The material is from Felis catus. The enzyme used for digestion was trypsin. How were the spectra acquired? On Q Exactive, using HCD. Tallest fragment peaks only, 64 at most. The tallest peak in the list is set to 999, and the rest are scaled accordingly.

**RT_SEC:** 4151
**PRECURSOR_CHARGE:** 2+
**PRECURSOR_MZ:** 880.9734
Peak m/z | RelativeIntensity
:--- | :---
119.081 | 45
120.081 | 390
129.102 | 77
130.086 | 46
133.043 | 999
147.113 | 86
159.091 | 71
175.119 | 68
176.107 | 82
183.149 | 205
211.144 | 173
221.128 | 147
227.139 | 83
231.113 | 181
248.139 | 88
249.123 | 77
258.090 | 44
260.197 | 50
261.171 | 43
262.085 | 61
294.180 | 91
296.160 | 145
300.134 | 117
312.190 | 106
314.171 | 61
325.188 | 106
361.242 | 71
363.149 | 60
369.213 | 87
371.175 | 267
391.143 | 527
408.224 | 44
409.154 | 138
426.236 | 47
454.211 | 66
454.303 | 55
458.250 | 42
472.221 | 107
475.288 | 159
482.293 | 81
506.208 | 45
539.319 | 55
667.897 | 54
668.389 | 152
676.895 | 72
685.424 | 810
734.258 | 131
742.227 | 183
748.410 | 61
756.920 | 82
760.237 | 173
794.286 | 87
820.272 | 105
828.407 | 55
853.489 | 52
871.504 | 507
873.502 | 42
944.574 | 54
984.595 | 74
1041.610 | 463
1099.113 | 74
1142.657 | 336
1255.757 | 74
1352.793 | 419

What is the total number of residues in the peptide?
Residue count: 15.

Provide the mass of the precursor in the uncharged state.
A neutral mass of 1759.932 Da follows from (m/z − 1.00728) × 2.

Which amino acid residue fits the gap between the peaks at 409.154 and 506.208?
Gap 97.054: proline (P), residue mass 97.053.

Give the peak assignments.
imm(F): 120.081
y1-H2O: 129.102
y1-NH3: 130.086
imm(C(cam)): 133.043
y1: 147.113
imm(W): 159.091
int(PL-CO): 183.149
int(PL): 211.144
a2: 221.128
b2-H2O: 231.113
b2: 249.123
int(C[Carbamidomethyl]P): 258.090
y2: 260.197
int(TC[Carbamidomethyl]): 262.085
int(PLT-H2O): 294.180
int(PLT): 312.190
int(PIN): 325.188
y3: 361.242
int(PLTG): 369.213
int(C[Carbamidomethyl]PL): 371.175
b3-H2O: 391.143
b3: 409.154
int(PINT): 426.236
int(TC[Carbamidomethyl]PL): 472.221
y4: 475.288
b4: 506.208
int(PINTL): 539.319
y12-H2O 2+: 667.897
y12 2+: 676.895
y6: 685.424
y13-NH3 2+: 748.410
y13 2+: 756.920
y7-H2O: 853.489
y7: 871.504
y8: 984.595
y9: 1041.610
y10: 1142.657
y12: 1352.793

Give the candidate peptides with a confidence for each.
FTC[Carbamidomethyl]PLTGIWPINTLK
Match confidence: very strong
Not ruled out: none found

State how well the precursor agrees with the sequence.
Taking 880.9738 as the calculated m/z, the error equals -0.5 ppm.